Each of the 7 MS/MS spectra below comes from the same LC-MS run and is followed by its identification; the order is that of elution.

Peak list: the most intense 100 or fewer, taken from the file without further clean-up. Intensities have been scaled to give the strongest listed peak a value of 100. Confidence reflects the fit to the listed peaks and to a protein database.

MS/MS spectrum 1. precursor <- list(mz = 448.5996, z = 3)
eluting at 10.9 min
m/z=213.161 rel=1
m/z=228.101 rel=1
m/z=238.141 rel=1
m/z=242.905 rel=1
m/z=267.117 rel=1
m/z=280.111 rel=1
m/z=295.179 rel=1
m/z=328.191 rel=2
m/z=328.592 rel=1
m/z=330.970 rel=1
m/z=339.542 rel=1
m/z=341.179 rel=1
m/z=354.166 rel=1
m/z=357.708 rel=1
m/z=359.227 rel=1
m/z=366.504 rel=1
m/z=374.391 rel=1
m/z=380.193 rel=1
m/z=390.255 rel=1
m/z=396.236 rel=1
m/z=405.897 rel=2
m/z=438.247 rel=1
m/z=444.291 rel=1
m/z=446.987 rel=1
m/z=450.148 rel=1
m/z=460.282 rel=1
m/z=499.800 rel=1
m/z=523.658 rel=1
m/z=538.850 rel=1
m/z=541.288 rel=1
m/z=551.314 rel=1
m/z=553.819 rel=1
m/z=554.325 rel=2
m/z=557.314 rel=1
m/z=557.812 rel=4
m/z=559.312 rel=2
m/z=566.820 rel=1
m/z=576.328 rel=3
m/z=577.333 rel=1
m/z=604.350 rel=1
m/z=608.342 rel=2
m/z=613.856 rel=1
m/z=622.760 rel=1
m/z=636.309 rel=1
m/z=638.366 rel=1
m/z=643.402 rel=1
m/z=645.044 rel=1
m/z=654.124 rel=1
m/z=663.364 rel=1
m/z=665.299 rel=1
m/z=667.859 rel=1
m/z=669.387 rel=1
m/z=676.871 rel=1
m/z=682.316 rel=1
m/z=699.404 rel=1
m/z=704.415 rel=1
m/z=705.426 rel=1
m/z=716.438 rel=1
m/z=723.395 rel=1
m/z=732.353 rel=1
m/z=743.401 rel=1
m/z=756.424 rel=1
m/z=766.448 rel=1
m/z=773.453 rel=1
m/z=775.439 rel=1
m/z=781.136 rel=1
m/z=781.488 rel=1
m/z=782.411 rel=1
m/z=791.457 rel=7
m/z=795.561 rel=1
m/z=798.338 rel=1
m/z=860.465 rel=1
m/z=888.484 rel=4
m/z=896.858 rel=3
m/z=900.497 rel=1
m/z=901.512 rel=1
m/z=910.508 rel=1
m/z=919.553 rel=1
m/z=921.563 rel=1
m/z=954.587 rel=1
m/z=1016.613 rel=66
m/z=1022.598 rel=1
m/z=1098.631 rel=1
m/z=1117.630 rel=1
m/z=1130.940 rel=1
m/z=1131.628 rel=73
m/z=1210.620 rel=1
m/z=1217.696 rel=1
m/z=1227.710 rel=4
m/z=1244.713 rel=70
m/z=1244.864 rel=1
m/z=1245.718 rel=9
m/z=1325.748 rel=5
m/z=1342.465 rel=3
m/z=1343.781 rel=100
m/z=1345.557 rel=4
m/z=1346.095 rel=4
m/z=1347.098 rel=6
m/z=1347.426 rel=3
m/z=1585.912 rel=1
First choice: VLDPKSKWRSK
Match probability: 0.99
Mods: none | Monoisotopic mass: 1342.7721 Da | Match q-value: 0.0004 | Protein: Chitinase domain-containing protein 1 (CHID1, Q9BWS9) | Organism: Homo sapiens | Order not fixed by the main ion series: R9-K11
Ion assignments:
| m/z | ion |
|---|---|
| 213.161 | b2 |
| 328.191 | b3 |
| 339.542 | y8^3+ |
| 341.179 | DPK internal |
| 390.255 | y3 |
| 396.236 | y6^2+ |
| 460.282 | y7^2+ |
| 499.800 | y8-H2O^2+ |
| 557.314 | y9-H2O^2+ |
| 557.812 | y9-NH3^2+ |
| 559.312 | y4-NH3 |
| 576.328 | y4 |
| 577.333 | y4 13C |
| 613.856 | y10-H2O^2+ |
| 704.415 | y5 |
| 773.453 | y6-H2O |
| 791.457 | y6 |
| 919.553 | y7 |
| 1016.613 | y8 |
| 1131.628 | y9 |
| 1227.710 | y10-NH3 |
| 1244.713 | y10 |
| 1245.718 | y10 13C |
| 1343.781 | prec |

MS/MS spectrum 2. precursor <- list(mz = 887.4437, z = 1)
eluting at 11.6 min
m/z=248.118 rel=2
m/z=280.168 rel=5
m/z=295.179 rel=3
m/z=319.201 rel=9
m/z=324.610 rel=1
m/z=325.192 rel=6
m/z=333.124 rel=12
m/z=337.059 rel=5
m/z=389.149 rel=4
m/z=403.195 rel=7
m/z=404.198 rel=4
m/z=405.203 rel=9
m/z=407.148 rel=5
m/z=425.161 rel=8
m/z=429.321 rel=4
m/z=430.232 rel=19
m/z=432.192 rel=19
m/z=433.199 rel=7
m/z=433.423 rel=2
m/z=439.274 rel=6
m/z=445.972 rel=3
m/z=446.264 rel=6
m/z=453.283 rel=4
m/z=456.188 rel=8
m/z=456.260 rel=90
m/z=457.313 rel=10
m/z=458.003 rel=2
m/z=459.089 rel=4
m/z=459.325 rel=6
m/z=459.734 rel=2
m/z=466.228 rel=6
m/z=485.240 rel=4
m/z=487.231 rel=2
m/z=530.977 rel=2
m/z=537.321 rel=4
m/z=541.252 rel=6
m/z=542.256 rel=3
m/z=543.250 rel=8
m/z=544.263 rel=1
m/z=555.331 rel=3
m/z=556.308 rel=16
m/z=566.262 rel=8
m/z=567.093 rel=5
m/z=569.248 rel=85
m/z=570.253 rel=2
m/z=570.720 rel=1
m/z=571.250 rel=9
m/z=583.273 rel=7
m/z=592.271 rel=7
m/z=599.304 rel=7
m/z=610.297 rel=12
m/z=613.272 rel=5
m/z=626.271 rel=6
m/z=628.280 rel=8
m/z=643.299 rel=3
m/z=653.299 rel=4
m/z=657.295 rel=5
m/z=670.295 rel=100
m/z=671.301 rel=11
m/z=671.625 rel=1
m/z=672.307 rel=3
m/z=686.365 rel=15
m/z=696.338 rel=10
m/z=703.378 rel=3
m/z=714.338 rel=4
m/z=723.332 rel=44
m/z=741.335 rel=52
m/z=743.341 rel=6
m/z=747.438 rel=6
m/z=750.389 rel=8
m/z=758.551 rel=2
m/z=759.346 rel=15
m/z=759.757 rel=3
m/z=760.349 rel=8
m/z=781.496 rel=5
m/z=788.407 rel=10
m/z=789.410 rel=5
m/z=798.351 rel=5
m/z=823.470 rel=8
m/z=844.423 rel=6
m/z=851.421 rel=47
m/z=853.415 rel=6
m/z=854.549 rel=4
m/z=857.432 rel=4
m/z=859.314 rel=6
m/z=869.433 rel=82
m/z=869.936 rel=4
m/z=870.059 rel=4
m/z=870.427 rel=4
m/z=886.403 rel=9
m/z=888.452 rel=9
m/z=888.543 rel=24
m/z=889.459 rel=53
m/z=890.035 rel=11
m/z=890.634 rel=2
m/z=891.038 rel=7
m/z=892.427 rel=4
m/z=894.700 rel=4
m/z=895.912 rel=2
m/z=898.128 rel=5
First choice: SNMVHTAK
Match probability: 0.99
Mods: none | Monoisotopic mass: 886.4331 Da | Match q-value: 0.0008 | Protein: Rab3 GTPase-activating protein catalytic subunit (RAB3GAP1, Q15042) | Organism: Homo sapiens | Order not fixed by the main ion series: S1-N2
Ion assignments:
| m/z | ion |
|---|---|
| 319.201 | y3 |
| 333.124 | b3 |
| 404.198 | a4 |
| 432.192 | b4 |
| 433.199 | b4 13C |
| 456.260 | y4 |
| 537.321 | y5-H2O |
| 541.252 | a5 |
| 542.256 | a5 13C |
| 555.331 | y5 |
| 569.248 | b5 |
| 570.253 | b5 13C |
| 670.295 | b6 |
| 671.301 | b6 13C |
| 672.307 | b6 13C2 |
| 686.365 | y6 |
| 723.332 | b7-H2O |
| 741.335 | b7 |
| 869.433 | prec-H2O |
| 870.427 | prec-H2O 13C |

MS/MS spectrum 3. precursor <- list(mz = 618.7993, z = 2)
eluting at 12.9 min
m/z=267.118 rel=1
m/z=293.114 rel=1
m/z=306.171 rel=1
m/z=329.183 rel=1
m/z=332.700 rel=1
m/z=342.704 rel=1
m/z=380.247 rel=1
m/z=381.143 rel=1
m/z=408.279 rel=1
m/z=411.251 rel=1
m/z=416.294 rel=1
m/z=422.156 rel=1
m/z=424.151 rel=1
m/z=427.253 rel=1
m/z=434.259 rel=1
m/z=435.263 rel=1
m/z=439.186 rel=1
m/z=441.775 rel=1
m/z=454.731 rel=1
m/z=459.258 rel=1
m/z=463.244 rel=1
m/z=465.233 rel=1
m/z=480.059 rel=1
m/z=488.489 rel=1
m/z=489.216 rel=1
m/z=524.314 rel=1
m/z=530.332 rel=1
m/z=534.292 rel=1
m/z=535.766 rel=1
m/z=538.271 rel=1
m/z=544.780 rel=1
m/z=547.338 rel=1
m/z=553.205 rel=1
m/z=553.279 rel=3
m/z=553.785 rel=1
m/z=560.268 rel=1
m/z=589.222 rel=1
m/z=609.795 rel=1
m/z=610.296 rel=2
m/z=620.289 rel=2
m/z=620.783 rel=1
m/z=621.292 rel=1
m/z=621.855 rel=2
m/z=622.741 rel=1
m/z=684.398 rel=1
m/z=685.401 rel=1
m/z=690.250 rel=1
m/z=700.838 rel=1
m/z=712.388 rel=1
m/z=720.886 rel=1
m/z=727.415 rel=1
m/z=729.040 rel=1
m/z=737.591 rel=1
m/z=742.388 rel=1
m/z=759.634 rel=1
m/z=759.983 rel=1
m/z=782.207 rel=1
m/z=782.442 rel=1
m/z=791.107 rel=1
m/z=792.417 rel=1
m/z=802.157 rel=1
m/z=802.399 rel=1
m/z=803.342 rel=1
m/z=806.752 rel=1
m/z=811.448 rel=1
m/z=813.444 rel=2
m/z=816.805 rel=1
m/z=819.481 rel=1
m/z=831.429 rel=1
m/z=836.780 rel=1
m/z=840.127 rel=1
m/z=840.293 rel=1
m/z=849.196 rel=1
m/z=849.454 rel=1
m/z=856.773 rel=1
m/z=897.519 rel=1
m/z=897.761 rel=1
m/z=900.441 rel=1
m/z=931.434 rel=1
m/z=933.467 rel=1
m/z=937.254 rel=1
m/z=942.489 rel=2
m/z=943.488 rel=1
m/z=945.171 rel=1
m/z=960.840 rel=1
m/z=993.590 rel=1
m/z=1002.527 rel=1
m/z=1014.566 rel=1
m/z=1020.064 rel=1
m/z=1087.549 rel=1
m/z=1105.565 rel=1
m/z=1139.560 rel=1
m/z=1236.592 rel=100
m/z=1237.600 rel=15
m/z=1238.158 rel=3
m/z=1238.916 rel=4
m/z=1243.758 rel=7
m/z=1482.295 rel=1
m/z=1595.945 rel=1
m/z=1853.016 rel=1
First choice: MYEEHLKRM
Match probability: 0.90
Mods: none | Monoisotopic mass: 1235.5791 Da | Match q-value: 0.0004 | Protein: Enhancer of rudimentary homolog (ERH, P84090) | Organism: Homo sapiens | Order not fixed by the main ion series: none
Ion assignments:
| m/z | ion |
|---|---|
| 267.118 | a2 |
| 306.171 | y2 |
| 342.704 | y5^2+ |
| 424.151 | b3 |
| 434.259 | y3 |
| 435.263 | y3 13C |
| 463.244 | y7-NH3^2+ |
| 530.332 | y4-NH3 |
| 535.766 | b8-NH3^2+ |
| 544.780 | y8-NH3^2+ |
| 547.338 | y4 |
| 553.205 | b4 |
| 553.279 | y8^2+ |
| 553.785 | y8^2+ 13C |
| 609.795 | prec-H2O^2+ |
| 610.296 | prec-NH3^2+ |
| 684.398 | y5 |
| 685.401 | y5 13C |
| 690.250 | b5 |
| 803.342 | b6 |
| 813.444 | y6 |
| 931.434 | b7 |
| 942.489 | y7 |
| 943.488 | y7 13C |
| 1087.549 | b8 |
| 1105.565 | y8 |
| 1236.592 | prec |
| 1237.600 | prec 13C |

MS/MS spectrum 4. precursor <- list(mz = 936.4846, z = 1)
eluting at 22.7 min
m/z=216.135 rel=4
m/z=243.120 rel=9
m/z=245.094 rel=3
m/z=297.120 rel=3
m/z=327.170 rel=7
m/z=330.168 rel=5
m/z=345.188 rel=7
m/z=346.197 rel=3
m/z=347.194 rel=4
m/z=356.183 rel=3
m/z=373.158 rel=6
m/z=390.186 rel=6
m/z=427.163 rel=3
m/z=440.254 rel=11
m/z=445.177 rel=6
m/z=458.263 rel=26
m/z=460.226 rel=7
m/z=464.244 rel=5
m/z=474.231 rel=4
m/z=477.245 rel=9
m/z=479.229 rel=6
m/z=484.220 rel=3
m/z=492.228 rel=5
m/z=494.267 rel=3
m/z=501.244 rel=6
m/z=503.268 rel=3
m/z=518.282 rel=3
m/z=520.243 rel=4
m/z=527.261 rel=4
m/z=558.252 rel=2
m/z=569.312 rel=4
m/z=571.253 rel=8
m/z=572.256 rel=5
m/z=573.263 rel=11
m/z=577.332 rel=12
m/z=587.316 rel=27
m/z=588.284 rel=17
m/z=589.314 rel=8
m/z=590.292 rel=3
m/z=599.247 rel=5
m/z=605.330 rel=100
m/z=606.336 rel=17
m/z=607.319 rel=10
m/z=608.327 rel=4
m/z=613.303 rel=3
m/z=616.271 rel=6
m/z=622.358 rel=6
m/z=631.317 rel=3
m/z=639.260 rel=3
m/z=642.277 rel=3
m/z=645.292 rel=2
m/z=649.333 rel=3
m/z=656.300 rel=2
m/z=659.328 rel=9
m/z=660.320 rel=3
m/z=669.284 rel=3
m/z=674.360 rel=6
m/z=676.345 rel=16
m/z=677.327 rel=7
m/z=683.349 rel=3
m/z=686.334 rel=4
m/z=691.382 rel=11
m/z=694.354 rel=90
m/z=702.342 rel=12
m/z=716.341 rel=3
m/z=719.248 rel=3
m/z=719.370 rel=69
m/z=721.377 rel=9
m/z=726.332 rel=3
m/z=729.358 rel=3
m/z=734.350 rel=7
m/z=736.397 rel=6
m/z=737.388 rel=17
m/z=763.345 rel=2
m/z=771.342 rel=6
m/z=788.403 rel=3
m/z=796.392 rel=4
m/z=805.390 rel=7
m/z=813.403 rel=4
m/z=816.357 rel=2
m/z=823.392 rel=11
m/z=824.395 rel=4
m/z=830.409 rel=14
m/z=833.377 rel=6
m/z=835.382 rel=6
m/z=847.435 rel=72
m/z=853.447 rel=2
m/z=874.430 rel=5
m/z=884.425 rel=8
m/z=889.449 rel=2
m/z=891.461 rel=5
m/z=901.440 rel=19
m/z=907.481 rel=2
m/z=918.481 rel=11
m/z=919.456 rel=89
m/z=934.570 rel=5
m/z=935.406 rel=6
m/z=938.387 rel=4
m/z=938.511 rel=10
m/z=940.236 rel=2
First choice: IESKFNQA
Match probability: 0.99
Mods: none | Monoisotopic mass: 935.4712 Da | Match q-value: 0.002 | Protein: DNA-directed RNA polymerase II subunit RPB1 (POLR2A, P24928) | Organism: Homo sapiens | Order not fixed by the main ion series: none
Ion assignments:
| m/z | ion |
|---|---|
| 216.135 | SK internal |
| 330.168 | b3 |
| 440.254 | b4-H2O |
| 458.263 | b4 |
| 477.245 | SKFN internal |
| 479.229 | y4 |
| 577.332 | a5 |
| 587.316 | b5-H2O |
| 590.292 | y5-NH3 |
| 605.330 | b5 |
| 606.336 | b5 13C |
| 607.319 | y5 |
| 608.327 | y5 13C |
| 676.345 | y6-H2O |
| 677.327 | y6-NH3 |
| 691.382 | a6 |
| 694.354 | y6 |
| 702.342 | b6-NH3 |
| 719.370 | b6 |
| 805.390 | y7-H2O |
| 823.392 | y7 |
| 824.395 | y7 13C |
| 830.409 | b7-NH3 |
| 847.435 | b7 |
| 918.481 | prec-H2O |
| 919.456 | prec-NH3 |

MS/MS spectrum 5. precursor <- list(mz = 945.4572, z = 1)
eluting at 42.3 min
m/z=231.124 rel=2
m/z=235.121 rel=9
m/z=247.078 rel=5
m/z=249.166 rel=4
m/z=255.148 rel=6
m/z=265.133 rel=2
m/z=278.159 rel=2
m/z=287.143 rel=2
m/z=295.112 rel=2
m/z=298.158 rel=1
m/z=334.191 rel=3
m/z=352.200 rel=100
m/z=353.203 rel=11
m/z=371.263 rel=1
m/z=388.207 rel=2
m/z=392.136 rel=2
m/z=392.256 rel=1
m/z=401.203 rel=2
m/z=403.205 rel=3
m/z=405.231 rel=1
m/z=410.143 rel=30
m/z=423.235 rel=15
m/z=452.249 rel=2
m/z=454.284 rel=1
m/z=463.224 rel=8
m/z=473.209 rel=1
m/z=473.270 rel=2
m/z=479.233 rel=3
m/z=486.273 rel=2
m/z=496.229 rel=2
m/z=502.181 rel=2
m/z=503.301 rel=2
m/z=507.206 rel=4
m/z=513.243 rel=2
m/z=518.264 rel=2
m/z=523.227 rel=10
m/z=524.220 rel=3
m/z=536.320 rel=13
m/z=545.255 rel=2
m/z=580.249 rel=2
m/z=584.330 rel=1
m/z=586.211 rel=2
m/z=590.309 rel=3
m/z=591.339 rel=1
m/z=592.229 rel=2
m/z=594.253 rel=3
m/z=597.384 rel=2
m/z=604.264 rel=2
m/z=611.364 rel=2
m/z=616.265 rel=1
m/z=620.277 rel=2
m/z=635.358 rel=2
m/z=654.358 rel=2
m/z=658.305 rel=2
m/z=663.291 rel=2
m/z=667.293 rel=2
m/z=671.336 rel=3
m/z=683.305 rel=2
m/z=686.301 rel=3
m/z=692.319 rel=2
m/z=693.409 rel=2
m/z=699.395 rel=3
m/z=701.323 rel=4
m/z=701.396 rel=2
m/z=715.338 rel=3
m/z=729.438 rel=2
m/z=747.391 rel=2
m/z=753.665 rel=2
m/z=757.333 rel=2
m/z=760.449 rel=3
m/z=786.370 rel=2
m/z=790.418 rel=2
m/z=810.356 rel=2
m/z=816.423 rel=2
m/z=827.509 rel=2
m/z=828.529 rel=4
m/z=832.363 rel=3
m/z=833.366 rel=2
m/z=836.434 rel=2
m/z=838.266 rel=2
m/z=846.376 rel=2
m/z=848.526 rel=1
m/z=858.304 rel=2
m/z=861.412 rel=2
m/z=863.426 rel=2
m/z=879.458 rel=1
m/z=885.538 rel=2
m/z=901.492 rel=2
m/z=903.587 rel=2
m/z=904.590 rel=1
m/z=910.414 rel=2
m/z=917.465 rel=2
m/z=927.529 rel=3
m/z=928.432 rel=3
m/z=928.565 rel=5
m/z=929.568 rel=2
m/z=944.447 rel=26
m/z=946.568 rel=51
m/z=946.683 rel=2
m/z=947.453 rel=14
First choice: DMYLAPHV
Match probability: 0.99
Mods: none | Monoisotopic mass: 944.4426 Da | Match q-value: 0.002 | Protein: COP9 signalosome complex subunit 1 (GPS1, Q13098) | Organism: Homo sapiens | Order not fixed by the main ion series: D1-M2, H7-V8
Ion assignments:
| m/z | ion |
|---|---|
| 235.121 | PH internal |
| 247.078 | b2 |
| 255.148 | y2 |
| 295.112 | MY internal |
| 334.191 | y3-H2O |
| 352.200 | y3 |
| 353.203 | y3 13C |
| 405.231 | y4-H2O |
| 410.143 | b3 |
| 423.235 | y4 |
| 479.233 | MYLA internal |
| 523.227 | b4 |
| 536.320 | y5 |
| 594.253 | b5 |
| 699.395 | y6 |
| 810.356 | b7-H2O |
| 928.432 | prec-NH3 |

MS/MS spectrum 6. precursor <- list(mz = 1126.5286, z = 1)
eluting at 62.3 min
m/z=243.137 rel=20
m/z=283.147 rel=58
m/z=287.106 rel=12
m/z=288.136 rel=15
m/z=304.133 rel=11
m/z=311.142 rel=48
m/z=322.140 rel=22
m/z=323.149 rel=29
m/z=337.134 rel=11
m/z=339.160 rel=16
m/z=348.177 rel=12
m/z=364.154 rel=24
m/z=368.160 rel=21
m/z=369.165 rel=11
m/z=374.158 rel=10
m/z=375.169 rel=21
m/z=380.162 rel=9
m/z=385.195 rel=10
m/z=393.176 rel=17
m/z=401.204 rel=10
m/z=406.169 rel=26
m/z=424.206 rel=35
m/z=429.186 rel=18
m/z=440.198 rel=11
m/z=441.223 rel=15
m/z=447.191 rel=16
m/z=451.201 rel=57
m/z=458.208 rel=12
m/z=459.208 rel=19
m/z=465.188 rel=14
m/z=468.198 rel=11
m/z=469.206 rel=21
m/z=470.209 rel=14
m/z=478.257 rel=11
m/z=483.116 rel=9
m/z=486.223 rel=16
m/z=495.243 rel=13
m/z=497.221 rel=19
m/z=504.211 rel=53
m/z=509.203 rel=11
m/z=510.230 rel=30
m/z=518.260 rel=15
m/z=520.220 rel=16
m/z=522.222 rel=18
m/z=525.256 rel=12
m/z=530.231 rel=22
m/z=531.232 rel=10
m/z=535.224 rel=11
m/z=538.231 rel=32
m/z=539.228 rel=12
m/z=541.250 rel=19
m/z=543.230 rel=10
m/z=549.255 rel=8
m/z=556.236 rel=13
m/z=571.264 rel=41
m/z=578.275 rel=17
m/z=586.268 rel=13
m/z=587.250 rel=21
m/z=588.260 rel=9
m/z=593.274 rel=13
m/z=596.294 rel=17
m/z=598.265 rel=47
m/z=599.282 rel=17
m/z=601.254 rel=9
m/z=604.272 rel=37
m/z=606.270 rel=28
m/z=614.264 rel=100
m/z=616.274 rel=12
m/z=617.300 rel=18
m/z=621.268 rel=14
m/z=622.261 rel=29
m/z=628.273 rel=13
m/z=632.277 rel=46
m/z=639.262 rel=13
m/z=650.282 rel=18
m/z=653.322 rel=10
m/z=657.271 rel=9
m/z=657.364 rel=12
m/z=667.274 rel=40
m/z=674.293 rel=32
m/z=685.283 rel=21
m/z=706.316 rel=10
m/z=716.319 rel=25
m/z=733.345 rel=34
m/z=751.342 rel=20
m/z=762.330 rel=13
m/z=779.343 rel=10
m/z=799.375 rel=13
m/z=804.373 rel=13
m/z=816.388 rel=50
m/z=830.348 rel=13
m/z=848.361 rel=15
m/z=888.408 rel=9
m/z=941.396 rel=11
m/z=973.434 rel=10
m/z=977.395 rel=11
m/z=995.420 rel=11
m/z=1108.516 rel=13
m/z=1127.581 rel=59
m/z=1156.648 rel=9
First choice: YFYGTFSEL
Match probability: 0.99
Mods: none | Monoisotopic mass: 1125.5019 Da | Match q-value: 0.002 | Protein: Cystic fibrosis transmembrane conductance regulator (CFTR, P13569) | Organism: Homo sapiens | Order not fixed by the main ion series: Y1-F2, S7-E8
Ion assignments:
| m/z | ion |
|---|---|
| 243.137 | y2-H2O |
| 283.147 | a2 |
| 304.133 | YGT-H2O internal |
| 311.142 | b2 |
| 322.140 | YGT internal |
| 348.177 | y3 |
| 364.154 | FSE internal |
| 368.160 | FYG internal |
| 369.165 | FYG internal 13C |
| 393.176 | GTFS internal |
| 469.206 | FYGT internal |
| 470.209 | FYGT internal 13C |
| 495.243 | y4 |
| 578.275 | y5-H2O |
| 596.294 | y5 |
| 604.272 | a5 |
| 614.264 | b5-H2O |
| 632.277 | b5 |
| 653.322 | y6 |
| 751.342 | a6 |
| 779.343 | b6 |
| 816.388 | y7 |
| 848.361 | b7-H2O |
| 977.395 | b8-H2O |
| 995.420 | b8 |
| 1108.516 | prec-H2O |

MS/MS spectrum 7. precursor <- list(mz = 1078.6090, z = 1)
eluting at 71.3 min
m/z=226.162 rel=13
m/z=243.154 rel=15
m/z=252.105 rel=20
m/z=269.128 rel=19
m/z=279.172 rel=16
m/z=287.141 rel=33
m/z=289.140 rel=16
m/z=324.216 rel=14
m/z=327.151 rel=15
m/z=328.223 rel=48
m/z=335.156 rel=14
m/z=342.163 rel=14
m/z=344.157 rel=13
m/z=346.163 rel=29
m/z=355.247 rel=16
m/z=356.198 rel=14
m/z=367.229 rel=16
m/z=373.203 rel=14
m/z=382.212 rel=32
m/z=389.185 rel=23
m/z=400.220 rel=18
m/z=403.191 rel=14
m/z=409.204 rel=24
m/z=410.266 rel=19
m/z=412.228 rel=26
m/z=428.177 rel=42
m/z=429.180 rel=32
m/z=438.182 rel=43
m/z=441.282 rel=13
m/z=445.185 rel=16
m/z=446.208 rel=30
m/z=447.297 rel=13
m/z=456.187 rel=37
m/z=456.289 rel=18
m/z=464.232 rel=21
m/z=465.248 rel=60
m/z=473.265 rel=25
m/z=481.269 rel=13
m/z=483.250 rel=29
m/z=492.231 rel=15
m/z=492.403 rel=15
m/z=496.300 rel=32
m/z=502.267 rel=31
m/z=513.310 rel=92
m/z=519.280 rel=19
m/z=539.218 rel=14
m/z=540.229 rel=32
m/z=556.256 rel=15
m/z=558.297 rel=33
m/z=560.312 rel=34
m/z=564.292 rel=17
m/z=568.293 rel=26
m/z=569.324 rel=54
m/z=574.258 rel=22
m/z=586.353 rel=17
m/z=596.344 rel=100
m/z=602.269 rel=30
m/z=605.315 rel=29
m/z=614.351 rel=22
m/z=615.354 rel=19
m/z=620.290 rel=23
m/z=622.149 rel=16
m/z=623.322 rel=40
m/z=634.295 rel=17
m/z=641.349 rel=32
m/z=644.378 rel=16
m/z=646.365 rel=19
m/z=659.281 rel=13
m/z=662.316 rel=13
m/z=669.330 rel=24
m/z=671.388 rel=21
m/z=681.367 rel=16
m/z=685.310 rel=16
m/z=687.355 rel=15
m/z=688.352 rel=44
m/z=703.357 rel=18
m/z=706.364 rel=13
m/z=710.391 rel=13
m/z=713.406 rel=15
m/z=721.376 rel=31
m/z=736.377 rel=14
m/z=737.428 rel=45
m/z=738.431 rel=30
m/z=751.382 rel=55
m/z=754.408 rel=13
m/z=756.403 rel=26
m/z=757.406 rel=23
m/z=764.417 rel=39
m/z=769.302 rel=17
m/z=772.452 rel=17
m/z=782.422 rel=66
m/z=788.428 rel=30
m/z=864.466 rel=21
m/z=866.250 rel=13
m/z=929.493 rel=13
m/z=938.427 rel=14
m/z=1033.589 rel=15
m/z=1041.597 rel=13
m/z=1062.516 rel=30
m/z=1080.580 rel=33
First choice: TIIQGTWFL
Match probability: 0.99
Mods: none | Monoisotopic mass: 1077.5859 Da | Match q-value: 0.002 | Protein: Obscurin-like protein 1 (OBSL1, O75147) | Organism: Homo sapiens | Order not fixed by the main ion series: T1-I2, F8-L9
Ion assignments:
| m/z | ion |
|---|---|
| 269.128 | QGT-H2O internal |
| 279.172 | y2 |
| 287.141 | QGT internal |
| 328.223 | b3 |
| 400.220 | IQGT internal |
| 456.289 | b4 |
| 465.248 | y3 |
| 492.231 | GTWF internal |
| 513.310 | b5 |
| 586.353 | a6 |
| 596.344 | b6-H2O |
| 605.315 | y5-H2O |
| 614.351 | b6 |
| 623.322 | y5 |
| 751.382 | y6 |
| 782.422 | b7-H2O |
| 864.466 | y7 |
| 929.493 | b8-H2O |

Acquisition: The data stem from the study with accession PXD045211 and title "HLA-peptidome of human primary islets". Source species: Homo sapiens. The sample: material: pancreatic islets; clinical group: non-diabetic donor; treatment: none (untreated); extract: HLA class I-bound peptides (W6/32 immunoprecipitation). No protease was used to prepare these peptides. Spectra from timsTOF SCP.